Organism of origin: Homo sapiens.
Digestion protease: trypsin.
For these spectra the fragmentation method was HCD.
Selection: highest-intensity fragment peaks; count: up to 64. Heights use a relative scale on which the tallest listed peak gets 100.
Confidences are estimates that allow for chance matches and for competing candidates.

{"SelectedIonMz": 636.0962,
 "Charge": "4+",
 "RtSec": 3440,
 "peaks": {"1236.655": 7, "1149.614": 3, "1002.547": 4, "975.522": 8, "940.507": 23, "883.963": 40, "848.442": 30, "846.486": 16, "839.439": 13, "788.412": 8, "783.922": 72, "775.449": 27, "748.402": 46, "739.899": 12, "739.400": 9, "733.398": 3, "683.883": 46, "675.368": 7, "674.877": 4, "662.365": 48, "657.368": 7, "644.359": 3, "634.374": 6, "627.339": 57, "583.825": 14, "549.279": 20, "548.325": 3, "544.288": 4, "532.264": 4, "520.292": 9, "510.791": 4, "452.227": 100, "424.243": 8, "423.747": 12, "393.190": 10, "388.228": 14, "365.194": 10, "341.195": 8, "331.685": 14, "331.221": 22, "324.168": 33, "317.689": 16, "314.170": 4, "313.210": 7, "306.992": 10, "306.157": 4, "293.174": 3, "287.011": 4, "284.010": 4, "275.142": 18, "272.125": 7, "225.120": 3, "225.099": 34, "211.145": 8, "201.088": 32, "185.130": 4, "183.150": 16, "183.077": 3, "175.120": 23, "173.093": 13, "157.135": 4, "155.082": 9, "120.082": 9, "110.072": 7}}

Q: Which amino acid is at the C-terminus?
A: Arginine (R)

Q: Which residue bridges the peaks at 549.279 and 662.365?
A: The step is 113.086; leucine or isoleucine (L/I) has residue mass 113.084 and matches it.

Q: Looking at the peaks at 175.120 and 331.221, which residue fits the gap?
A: The difference is 156.101, which corresponds to arginine (R), residue mass 156.101.

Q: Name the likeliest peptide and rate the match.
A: SHVQPLLAEAEISFTLMLTERR
Est. probability: 98%

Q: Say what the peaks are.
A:
110.072 immonium H
120.082 immonium F
157.135 LA-CO internal
173.093 AE-CO internal
175.120 y(1)
183.077 AE-H2O internal
183.150 PL-CO internal
185.130 LA internal
201.088 AE internal
211.145 PL internal
225.099 b(2)
272.125 AEA internal
275.142 b(5)²⁺
306.157 b(3)-H2O
313.210 y(2)-H2O
314.170 LAE internal
324.168 b(3)
331.221 y(2)
331.685 b(6)²⁺
365.194 HVQ internal
388.228 b(7)²⁺
423.747 b(8)²⁺
452.227 b(4)
544.288 y(4)-NH3
549.279 b(5)
583.825 y(9)²⁺
627.339 y(10)²⁺
644.359 b(6)-H2O
657.368 y(5)-NH3
662.365 b(6)
674.877 y(11)-H2O²⁺
675.368 y(11)-NH3²⁺
683.883 y(11)²⁺
739.400 y(12)-H2O²⁺
739.899 y(12)-H2O²⁺ M+1
748.402 y(12)²⁺
775.449 b(7)
783.922 y(13)²⁺
788.412 y(6)-NH3
839.439 y(14)-H2O²⁺
846.486 b(8)
848.442 y(14)²⁺
883.963 y(15)²⁺
940.507 y(16)²⁺
975.522 b(9)
1002.547 y(8)-NH3
1149.614 y(9)-NH3
1236.655 y(10)-NH3

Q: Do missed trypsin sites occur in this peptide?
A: Yes; the enzyme missed 1, after R21.

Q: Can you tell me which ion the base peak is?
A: m/z 452.227 is identified as b(4), representing the first 4 residues (SHVQ), charge 1+.

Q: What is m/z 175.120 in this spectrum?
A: m/z 175.120 corresponds to y(1), i.e. the last residue (R), charge 1+.

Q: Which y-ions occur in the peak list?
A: y1, y2, y9, y10, y11, y12, y13, y14, y15 and y16.